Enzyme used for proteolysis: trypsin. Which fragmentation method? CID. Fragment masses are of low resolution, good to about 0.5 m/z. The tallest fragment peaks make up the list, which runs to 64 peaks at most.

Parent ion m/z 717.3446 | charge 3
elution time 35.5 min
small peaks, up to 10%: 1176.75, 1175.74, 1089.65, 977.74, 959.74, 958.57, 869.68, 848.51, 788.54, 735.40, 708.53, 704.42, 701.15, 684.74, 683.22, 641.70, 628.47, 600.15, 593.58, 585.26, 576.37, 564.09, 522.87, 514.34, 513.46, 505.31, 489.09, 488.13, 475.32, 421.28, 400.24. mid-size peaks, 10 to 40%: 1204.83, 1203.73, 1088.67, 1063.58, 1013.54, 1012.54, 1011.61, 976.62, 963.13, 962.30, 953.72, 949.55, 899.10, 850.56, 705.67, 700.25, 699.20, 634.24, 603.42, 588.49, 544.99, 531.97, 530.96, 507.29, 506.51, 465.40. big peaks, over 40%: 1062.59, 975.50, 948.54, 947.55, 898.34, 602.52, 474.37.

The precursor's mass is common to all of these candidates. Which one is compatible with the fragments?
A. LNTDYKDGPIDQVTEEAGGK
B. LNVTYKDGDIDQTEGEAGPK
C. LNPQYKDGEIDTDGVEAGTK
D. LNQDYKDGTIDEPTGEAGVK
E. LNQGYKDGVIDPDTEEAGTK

E (LNQGYKDGVIDPDTEEAGTK). The matched b and y ions number 4 for A, 3 for B, 3 for C, 3 for D and 22 for E.

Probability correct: 99%
Peaks accounted for: 474.37 y9++; 947.55 y9; 602.52 b11++; 975.50 b9; 1062.59 y10; 948.54 y9 iso1; 898.34 y17++; 531.97 y10++; 962.30 y18++; 976.62 b9 iso1; 1063.58 y10 iso1; 1203.73 b11; 1088.67 b10; 588.49 y11++; 544.99 b10++; 1204.83 b11 iso1; 850.56 y8; 848.51 a8; 869.68 y16++; 735.40 y7; 708.53 b13++; 958.57 b9-NH3; 1089.65 b10 iso1; 522.87 y10-H2O++; 576.37 b5; 505.31 y5; 959.74 b9-NH3 iso1; 1175.74 y11; 704.42 b6